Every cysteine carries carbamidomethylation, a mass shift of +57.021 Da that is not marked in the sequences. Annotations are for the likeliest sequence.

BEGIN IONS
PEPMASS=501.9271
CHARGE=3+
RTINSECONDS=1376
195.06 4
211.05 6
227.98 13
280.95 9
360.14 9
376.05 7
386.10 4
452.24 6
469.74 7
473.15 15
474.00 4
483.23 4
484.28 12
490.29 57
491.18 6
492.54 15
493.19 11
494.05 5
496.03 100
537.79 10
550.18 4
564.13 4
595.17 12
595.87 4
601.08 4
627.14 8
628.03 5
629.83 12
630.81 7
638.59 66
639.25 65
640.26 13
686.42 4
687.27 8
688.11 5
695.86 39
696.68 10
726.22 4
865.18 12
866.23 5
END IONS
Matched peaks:
ion	m/z
y4	360.14
y5	473.15
y6	601.08
y10(2+)	537.79
y11(2+)	595.17
y12(2+)	638.59
y13(2+)	695.86
b2	227.98
b8(2+)	452.24
y12-H2O(2+)	629.83
b2-NH3	211.05
parent-H2O(3+)	496.03
y5 13C	474.00
Potential peptides:
1. LNSDDKETQLAAAK (99%)
Modifications: none; Backbone bonds with an ion: 7 of 13; Neutral mass: 1502.759 Da

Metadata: The protein sample was treated with trypsin for digestion. Spectra were acquired by CID fragmentation. MS2 resolution: low (0.5 m/z tolerance).